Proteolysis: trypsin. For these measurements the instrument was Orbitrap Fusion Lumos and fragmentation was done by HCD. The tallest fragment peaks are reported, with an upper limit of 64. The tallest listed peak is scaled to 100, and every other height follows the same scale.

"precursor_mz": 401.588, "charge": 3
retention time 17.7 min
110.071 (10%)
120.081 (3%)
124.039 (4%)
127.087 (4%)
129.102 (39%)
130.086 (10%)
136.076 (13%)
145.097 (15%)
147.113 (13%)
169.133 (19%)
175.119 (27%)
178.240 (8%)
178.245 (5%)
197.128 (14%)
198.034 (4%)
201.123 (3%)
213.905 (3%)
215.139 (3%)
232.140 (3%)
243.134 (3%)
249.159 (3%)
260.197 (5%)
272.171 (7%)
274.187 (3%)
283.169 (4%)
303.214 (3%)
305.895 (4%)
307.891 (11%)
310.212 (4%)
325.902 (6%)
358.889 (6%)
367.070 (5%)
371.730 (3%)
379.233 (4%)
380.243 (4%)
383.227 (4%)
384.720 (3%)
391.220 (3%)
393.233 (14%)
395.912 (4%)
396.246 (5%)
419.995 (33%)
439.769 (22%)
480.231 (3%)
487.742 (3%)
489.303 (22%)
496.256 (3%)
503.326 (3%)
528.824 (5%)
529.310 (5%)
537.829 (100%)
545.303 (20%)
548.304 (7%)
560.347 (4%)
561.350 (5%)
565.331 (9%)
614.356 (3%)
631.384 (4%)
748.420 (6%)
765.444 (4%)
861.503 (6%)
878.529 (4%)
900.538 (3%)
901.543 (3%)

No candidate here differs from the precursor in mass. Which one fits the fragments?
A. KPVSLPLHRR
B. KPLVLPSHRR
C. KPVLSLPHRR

Option C.

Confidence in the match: secure, 99%
Identified fragments: immonium H = 110.071, int. PV-CO = 169.133, y1 = 175.119, int. PV = 197.128, int. LS = 201.123, y4++ = 283.169, int. PVL = 310.212, y9+++ = 358.889, y6++ = 383.227, int. PHR = 391.220, precursor-NH3+++ = 395.912, precursor-NH3+++ iso1 = 396.246, y7++ = 439.769, y8++ = 489.303, y9-H2O++ = 528.824, y9++ = 537.829, y4-NH3 = 548.304, y4 = 565.331, y6-NH3 = 748.420, y6 = 765.444, y7-NH3 = 861.503, y7 = 878.529